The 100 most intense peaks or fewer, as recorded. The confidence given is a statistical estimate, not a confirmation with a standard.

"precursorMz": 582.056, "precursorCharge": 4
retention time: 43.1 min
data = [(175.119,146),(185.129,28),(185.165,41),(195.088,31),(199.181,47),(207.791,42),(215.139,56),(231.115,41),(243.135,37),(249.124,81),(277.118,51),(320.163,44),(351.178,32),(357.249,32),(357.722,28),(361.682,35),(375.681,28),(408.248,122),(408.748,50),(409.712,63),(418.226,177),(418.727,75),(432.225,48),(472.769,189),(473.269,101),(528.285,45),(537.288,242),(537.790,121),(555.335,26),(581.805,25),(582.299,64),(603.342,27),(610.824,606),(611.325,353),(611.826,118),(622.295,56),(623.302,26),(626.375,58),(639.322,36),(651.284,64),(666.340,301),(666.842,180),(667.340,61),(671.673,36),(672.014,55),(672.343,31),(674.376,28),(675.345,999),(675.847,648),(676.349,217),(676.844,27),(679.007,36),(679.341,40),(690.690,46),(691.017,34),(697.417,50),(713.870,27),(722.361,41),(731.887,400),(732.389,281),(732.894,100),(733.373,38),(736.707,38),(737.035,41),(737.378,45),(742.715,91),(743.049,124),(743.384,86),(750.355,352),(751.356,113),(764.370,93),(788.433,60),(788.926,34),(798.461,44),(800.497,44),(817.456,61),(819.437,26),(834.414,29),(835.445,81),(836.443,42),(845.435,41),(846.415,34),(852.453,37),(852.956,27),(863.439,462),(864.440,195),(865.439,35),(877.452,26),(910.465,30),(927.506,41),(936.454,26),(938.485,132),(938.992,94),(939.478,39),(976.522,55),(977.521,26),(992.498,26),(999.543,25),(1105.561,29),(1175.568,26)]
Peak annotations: 175.119 [y1 +R] | 215.139 [y5^3] | 357.722 [y6^2 +A] | 408.248 [y7^2 +T] | 472.769 [y8^2 +E] | 537.288 [y9^2 +E] | 610.824 [y10^2 +F] | 675.345 [y11^2 +E] | 731.887 [y12^2 +I] | 788.433 [y13^2 +L] | 852.453 [y14^2 +Q] | 938.485 [y16^2 +GD] | 671.673 [y17^3 +H] | 690.690 [y18^3 +G] | 742.715 [y20^3 +GV] | 622.295 [b7] | 750.355 [b8 +Q] | 375.681 [b8^2] | 863.439 [b9 +L] | 432.225 [b9^2] | 976.522 [b10 +I] | 1105.561 [b11 +E] | 555.335 [y4-NH3] | 626.375 [y5-NH3] | 697.417 [y6-NH3] | 798.461 [y7-NH3] | 927.506 [y8-NH3] | 528.285 [y9-H2O^2] | 666.340 [y11-H2O^2] | 845.435 [b9-H2O] | 846.415 [b9-NH3] | 722.361 [a8] | 835.445 [a9] | 195.088 [GH internal] | 243.135 [IE internal] | 249.124 [EF-CO internal] | 277.118 [EF internal] | 351.178 [GVGH internal] | 408.748 [y7^2 iso1] | 473.269 [y8^2 iso1] | 537.790 [y9^2 iso1] | 611.325 [y10^2 iso1] | 611.826 [y10^2 iso2] | 623.302 [b7 iso1] | 666.842 [y11-H2O^2 iso1] | 667.340 [y11-H2O^2 iso2] | 672.014 [y17^3 iso1] | 672.343 [y17^3 iso2] | 675.847 [y11^2 iso1] | 676.349 [y11^2 iso2] | 732.389 [y12^2 iso1] | 732.894 [y12^2 iso2] | 743.049 [y20^3 iso1] | 743.384 [y20^3 iso2] | 751.356 [b8 iso1] | 836.443 [a9 iso1] | 852.956 [y14^2 iso1] | 864.440 [b9 iso1] | 865.439 [b9 iso2] | 938.992 [y16^2 iso1] | 977.521 [b10 iso1]
First choice: VGVGHGDQLIEFEETAAQLRR - firm
Formula: C100H161N31O33; Calculated monoisotopic mass: 2324.1873 Da; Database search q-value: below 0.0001; Precursor neutral mass: 2324.195 Da

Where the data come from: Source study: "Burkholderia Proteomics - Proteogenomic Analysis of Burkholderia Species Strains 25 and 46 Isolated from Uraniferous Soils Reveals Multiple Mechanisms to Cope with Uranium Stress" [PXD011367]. Biological source: Burkholderia sp. H5.7(2011). Recorded for this sample: strain: SRS-46; genome: SAMN08567954; material: cells; treatment: uranyl nitrate; dose: 1000 µM uranium; time: 1 day; medium: 4 M medium with 0.04% yeast extract. Digestion protease: trypsin. The mass spectrometer used for acquisition was Q Exactive.